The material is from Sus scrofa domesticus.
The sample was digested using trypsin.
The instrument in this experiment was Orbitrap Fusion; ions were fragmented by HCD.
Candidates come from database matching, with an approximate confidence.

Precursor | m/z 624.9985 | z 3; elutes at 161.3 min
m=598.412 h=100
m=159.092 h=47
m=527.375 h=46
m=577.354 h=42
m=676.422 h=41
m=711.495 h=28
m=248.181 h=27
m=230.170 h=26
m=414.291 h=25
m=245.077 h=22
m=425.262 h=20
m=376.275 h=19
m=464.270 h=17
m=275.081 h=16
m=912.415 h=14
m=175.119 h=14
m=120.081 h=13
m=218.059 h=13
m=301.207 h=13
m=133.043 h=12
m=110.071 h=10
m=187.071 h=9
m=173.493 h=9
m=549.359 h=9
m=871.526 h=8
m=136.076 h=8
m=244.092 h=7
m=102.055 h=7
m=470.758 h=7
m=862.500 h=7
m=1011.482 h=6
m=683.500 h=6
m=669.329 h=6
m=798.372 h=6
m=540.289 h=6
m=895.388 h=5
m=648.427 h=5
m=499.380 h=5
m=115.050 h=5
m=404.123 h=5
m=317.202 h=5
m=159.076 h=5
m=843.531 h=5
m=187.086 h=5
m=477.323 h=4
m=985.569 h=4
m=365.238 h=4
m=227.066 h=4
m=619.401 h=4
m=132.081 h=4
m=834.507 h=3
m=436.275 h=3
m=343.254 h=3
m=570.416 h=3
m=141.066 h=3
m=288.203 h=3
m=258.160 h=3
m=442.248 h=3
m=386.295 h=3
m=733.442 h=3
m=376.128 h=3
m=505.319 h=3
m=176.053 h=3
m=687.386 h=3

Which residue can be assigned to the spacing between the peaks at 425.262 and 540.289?
Observed difference: 115.027. Matching residue: aspartate (D). Residue mass: 115.027.

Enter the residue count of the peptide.
13 amino acid residues.

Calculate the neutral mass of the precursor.
Evaluating 3 × (m/z − 1.00728) gives 1871.974 Da.

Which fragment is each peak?
175.12 -> y(1), 288.20 -> y(2), 425.26 -> y(3), 540.29 -> y(4), 669.33 -> y(5), 798.37 -> y(6), 912.42 -> y(7), 1011.48 -> y(8), 317.20 -> b(1), 464.27 -> b(2), 577.35 -> b(3), 676.42 -> b(4), 862.50 -> b(5), 895.39 -> y(7)-NH3, 436.28 -> a(2), 549.36 -> a(3), 648.43 -> a(4), 834.51 -> a(5), 102.06 -> imm E, 110.07 -> imm H, 120.08 -> imm F, 159.09 -> imm W, 230.17 -> intact tag

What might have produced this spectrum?
[TMT6plex]-SFLVWVNEEDHLR, 0.99
Looks chimeric with: [TMT6plex]-ALLAIC[Carbamidomethyl]GGED (2+, m/z 624.33): 414.29 -> b(2), 527.38 -> b(3), 598.41 -> b(4), 711.50 -> b(5), 871.53 -> b(6), 985.57 -> b(8)